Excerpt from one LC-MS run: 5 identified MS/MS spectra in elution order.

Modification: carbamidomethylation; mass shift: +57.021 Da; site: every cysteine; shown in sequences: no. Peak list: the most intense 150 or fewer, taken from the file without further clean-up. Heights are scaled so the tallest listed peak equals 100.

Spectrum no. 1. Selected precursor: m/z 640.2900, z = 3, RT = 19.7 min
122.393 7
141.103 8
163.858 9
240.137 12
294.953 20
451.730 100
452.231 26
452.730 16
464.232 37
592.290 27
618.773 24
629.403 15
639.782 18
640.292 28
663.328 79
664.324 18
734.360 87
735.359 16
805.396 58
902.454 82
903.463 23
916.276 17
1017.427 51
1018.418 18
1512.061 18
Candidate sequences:
1. ENKEEGGASDPAAAQGMTR (good)
Fragment annotation: [(240.137, "internal PAA"), (451.730, "y9^2"), (452.231, "y9^2 iso1"), (452.730, "y9^2 iso2"), (464.232, "y4"), (592.290, "y5"), (640.292, "parent^3"), (663.328, "y6"), (734.360, "y7"), (735.359, "y7 iso1"), (805.396, "y8"), (902.454, "y9"), (903.463, "y9 iso1"), (1017.427, "b10")]

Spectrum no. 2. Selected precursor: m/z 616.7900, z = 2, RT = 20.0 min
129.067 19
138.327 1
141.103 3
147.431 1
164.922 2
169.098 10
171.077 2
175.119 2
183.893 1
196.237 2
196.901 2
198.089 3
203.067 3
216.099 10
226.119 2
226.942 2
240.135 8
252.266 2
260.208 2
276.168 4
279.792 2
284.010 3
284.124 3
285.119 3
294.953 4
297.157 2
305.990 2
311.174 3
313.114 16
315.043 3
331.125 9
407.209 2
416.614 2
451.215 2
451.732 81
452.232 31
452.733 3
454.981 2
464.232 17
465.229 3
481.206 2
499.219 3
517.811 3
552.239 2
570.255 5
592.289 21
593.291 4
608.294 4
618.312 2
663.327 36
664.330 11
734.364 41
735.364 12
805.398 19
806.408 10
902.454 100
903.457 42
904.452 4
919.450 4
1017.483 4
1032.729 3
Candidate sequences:
1. GASDPAAAQGMTR (firm)
Fragment annotation: [(129.067, "b2"), (141.103, "internal PA-28"), (169.098, "internal PA"), (175.119, "y1"), (198.089, "b3-18"), (203.067, "internal SD"), (216.099, "b3"), (240.135, "internal PAA"), (276.168, "y2"), (284.124, "internal DPA"), (311.174, "internal PAAA"), (313.114, "b4-18"), (331.125, "b4"), (407.209, "y3"), (451.732, "y9^2"), (452.232, "y9^2 iso1"), (452.733, "y9^2 iso2"), (464.232, "y4"), (481.206, "b6-18"), (499.219, "b6"), (552.239, "b7-18"), (570.255, "b7"), (592.289, "y5"), (593.291, "y5 iso1"), (663.327, "y6"), (664.330, "y6 iso1"), (734.364, "y7"), (735.364, "y7 iso1"), (805.398, "y8"), (806.408, "y8 iso1"), (902.454, "y9"), (903.457, "y9 iso1"), (1017.483, "y10")]

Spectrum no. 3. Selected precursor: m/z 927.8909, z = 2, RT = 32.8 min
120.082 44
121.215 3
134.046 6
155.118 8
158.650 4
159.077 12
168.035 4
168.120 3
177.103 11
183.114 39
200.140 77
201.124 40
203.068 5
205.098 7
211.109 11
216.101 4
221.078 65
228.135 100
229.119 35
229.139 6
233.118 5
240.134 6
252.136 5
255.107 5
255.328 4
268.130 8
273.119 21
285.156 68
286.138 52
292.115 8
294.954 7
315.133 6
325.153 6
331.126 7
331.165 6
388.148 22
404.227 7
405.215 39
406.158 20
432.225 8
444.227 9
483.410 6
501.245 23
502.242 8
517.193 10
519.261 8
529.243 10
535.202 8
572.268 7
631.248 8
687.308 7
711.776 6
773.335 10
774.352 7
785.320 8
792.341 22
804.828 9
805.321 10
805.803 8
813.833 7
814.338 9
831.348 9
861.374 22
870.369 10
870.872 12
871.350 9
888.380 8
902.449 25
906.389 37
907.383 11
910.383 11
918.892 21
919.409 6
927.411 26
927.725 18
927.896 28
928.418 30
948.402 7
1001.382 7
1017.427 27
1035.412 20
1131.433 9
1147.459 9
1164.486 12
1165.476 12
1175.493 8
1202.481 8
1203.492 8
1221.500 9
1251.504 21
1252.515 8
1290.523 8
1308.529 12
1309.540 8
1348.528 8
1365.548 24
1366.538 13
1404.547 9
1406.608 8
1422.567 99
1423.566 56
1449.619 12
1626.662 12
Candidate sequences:
1. N(deam)LGFGGGSEENKEEGGASD (good)
2. NLGFGGGSEENKEEGGASD via the M+1 peak (speculative)
Deamidation and a 13C precursor both add about 1 Da.
Fragment annotation under the best match: [(120.082, "imm F"), (134.046, "y1"), (159.077, "internal AS"), (177.103, "internal GF-28"), (201.124, "a2"), (203.068, "y2-18"), (205.098, "internal GF"), (211.109, "b2-18"), (221.078, "y2"), (229.119, "b2"), (268.130, "b3-18"), (273.119, "internal GGAS"), (286.138, "b3"), (292.115, "y3"), (315.133, "internal EGGA"), (331.126, "y4-18"), (388.148, "y5-18"), (406.158, "y5"), (517.193, "y6-18"), (529.243, "b6-18"), (535.202, "y6"), (773.335, "b16-18^2"), (785.320, "y16^2"), (792.341, "y8"), (804.828, "y17-18^2"), (805.321, "y17-17^2"), (813.833, "y17^2"), (814.338, "y17^2 iso1"), (861.374, "b18^2"), (870.369, "y18^2"), (870.872, "y18^2 iso1"), (888.380, "y9-18"), (906.389, "y9"), (918.892, "parent-18^2"), (1017.427, "y10-18"), (1251.504, "y12"), (1252.515, "y12 iso1"), (1290.523, "y13-18"), (1308.529, "y13"), (1309.540, "y13 iso1"), (1348.528, "y14-17"), (1365.548, "y14"), (1404.547, "y15-18"), (1422.567, "y15"), (1423.566, "y15 iso1"), (1449.619, "b14"), (1626.662, "y17")]

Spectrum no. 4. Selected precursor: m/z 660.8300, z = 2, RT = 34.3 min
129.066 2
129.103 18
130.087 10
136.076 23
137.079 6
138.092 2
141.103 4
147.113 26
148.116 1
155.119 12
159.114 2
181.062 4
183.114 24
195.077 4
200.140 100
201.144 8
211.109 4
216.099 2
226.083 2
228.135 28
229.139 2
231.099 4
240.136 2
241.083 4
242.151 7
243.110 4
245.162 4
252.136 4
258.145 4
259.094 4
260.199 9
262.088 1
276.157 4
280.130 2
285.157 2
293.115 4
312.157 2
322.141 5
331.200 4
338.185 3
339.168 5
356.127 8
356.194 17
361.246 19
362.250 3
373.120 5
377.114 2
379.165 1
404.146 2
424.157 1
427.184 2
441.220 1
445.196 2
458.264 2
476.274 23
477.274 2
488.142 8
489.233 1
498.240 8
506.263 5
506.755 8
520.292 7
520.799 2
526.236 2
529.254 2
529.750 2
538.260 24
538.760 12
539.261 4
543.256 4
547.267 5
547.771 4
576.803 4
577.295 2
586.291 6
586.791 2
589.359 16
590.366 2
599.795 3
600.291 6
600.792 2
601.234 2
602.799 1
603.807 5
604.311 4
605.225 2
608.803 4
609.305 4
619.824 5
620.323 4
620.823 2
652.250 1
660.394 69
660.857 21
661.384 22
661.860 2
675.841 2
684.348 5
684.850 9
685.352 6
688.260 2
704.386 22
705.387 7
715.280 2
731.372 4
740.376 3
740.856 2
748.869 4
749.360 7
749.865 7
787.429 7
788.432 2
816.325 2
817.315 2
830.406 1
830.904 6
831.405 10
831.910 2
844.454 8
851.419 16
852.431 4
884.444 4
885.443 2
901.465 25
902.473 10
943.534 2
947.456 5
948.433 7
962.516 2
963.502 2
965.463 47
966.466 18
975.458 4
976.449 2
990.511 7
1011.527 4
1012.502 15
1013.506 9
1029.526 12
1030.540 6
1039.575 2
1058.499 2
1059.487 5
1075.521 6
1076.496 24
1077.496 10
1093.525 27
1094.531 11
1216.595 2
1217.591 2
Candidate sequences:
1. NLQNM(ox)DLDTIK (firm)
Fragment annotation: [(129.103, "y1-18"), (130.087, "y1-17"), (147.113, "y1"), (148.116, "y1 iso1"), (200.140, "a2"), (201.144, "a2 iso1"), (211.109, "b2-17"), (228.135, "b2"), (229.139, "b2 iso1"), (242.151, "internal LQ"), (243.110, "internal QN"), (260.199, "y2"), (262.088, "internal NM(ox)"), (338.185, "b3-18"), (339.168, "b3-17"), (356.194, "b3"), (361.246, "y3"), (362.250, "y3 iso1"), (377.114, "internal NM(ox)D"), (445.196, "internal DLDT"), (458.264, "y4-18"), (476.274, "y4"), (477.274, "y4 iso1"), (538.260, "y9-18^2"), (538.760, "y9-18^2 iso1"), (539.261, "y9-18^2 iso2"), (547.267, "y9^2"), (547.771, "y9^2 iso1"), (589.359, "y5"), (590.366, "y5 iso1"), (603.807, "y10^2"), (604.311, "y10^2 iso1"), (704.386, "y6"), (705.387, "y6 iso1"), (715.280, "b6-17"), (851.419, "y7"), (901.465, "y8-64"), (902.473, "y8-64 iso1"), (947.456, "y8-18"), (948.433, "y8-17"), (965.463, "y8"), (966.466, "y8 iso1"), (1029.526, "y9-64"), (1075.521, "y9-18"), (1076.496, "y9-17"), (1077.496, "y9-17 iso1"), (1093.525, "y9"), (1094.531, "y9 iso1")]

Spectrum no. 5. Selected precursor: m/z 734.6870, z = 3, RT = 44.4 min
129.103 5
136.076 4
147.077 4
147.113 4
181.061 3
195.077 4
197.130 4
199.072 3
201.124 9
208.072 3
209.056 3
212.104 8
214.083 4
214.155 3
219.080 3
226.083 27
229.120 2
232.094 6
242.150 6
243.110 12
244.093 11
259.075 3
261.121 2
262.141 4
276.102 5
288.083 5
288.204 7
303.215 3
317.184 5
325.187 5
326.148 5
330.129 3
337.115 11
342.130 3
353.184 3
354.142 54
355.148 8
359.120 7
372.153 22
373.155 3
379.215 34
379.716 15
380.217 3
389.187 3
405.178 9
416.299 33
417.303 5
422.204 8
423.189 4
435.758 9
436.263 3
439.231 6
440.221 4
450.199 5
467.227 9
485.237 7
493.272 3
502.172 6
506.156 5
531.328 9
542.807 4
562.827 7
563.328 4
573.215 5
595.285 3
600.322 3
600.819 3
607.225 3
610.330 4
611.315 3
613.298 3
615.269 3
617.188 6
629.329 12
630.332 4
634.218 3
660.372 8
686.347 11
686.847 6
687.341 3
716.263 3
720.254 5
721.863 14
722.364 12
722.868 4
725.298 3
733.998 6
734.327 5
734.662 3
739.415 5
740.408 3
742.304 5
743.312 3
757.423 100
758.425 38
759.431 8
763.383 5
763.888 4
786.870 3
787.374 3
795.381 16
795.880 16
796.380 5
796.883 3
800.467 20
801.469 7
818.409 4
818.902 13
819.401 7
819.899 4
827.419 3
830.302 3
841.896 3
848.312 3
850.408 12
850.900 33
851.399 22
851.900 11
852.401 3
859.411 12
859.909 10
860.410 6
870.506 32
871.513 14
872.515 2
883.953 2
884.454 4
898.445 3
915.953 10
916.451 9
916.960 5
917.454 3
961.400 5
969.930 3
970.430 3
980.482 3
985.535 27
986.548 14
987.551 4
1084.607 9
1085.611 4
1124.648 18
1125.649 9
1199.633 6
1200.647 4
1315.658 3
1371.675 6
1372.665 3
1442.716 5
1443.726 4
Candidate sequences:
1. ENQIQM(ox)AGDDVDLPEDLRK (firm)
Fragment annotation: [(129.103, "y1-18"), (147.113, "y1"), (201.124, "internal DL-28"), (214.155, "internal QI-28"), (219.080, "internal M(ox)A"), (226.083, "b2-18"), (229.120, "internal DL"), (242.150, "internal QI"), (243.110, "internal NQ"), (244.093, "b2"), (276.102, "internal QM(ox)"), (288.083, "internal GDD"), (303.215, "y2"), (330.129, "internal DDV"), (342.130, "internal PED"), (354.142, "b3-18"), (355.148, "b3-18 iso1"), (359.120, "internal AGDD"), (372.153, "b3"), (373.155, "b3 iso1"), (379.215, "y6^2"), (379.716, "y6^2 iso1"), (380.217, "y6^2 iso2"), (389.187, "internal IQM(ox)"), (416.299, "y3"), (417.303, "y3 iso1"), (435.758, "y7^2"), (436.263, "y7^2 iso1"), (467.227, "b4-18"), (485.237, "b4"), (493.272, "y8^2"), (531.328, "y4"), (542.807, "y9^2"), (595.285, "b5-18"), (600.322, "y10^2"), (600.819, "y10^2 iso1"), (611.315, "internal PEDLR"), (613.298, "b5"), (660.372, "y5"), (686.347, "y12^2"), (686.847, "y12^2 iso1"), (721.863, "y13^2"), (722.364, "y13^2 iso1"), (722.868, "y13^2 iso2"), (739.415, "y6-18"), (757.423, "y6"), (758.425, "y6 iso1"), (759.431, "y6 iso2"), (763.383, "y14-64^2"), (763.888, "y14-64^2 iso1"), (786.870, "y14-17^2"), (787.374, "y14-17^2 iso1"), (795.381, "y14^2"), (795.880, "y14^2 iso1"), (796.380, "y14^2 iso2"), (796.883, "y14^2 iso3"), (850.408, "y15-18^2"), (850.900, "y15-17^2"), (851.399, "y15-17^2 iso1"), (851.900, "y15-17^2 iso2"), (852.401, "y15-17^2 iso3"), (859.411, "y15^2"), (859.909, "y15^2 iso1"), (860.410, "y15^2 iso2"), (870.506, "y7"), (871.513, "y7 iso1"), (872.515, "y7 iso2"), (883.953, "y16-64^2"), (884.454, "y16-64^2 iso1"), (915.953, "y16^2"), (916.451, "y16^2 iso1"), (916.960, "y16^2 iso2"), (917.454, "y16^2 iso3"), (985.535, "y8"), (1084.607, "y9"), (1085.611, "y9 iso1"), (1199.633, "y10"), (1371.675, "y12"), (1442.716, "y13"), (1443.726, "y13 iso1")]

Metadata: Species of origin: Homo sapiens. Tandem mass spectra were obtained by HCD.